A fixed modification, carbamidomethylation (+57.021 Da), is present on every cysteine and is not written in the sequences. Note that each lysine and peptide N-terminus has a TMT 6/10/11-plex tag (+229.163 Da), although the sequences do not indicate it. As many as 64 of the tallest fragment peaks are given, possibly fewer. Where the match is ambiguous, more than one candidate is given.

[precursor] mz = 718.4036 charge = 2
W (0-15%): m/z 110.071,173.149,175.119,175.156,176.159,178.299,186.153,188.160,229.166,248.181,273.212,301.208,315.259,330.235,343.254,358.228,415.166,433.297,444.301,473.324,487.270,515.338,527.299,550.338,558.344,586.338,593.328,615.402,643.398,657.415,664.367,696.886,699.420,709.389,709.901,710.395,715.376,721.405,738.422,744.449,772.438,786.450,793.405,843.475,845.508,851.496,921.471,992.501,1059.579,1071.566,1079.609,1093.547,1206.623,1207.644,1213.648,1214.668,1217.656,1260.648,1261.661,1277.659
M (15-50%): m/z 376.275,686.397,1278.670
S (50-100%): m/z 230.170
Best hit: LTAQEACGK (confident)
Theoretical neutral mass: 1434.7906 Da; Precursor error: +1.4 ppm; Share of listed intensity explained: 47%; Bonds covered: 8 of 8; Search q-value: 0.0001; Precursor neutral mass: 1434.793 Da
Ions assigned: 230.17 whole tag, 376.28 y1, 343.25 b1, 772.44 b5, 433.30 y2, 315.26 a1, 444.30 b2, 593.33 y3, 1093.55 y8, 664.37 y4, 515.34 b3, 643.40 b4, 992.50 y7, 793.41 y5, 615.40 a4, 843.48 b6, 709.39 precursor-H2O++, 744.45 a5, 921.47 y6

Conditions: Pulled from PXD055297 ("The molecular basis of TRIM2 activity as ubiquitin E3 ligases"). The study's record names Homo sapiens and Mus musculus. Sample details: method: TMT isobaric labelling, high pH reversed-phase fractionation, nanoLC-MS/MS DDA; fraction: fraction 11. For digestion, trypsin was used. Fragmentation | HCD.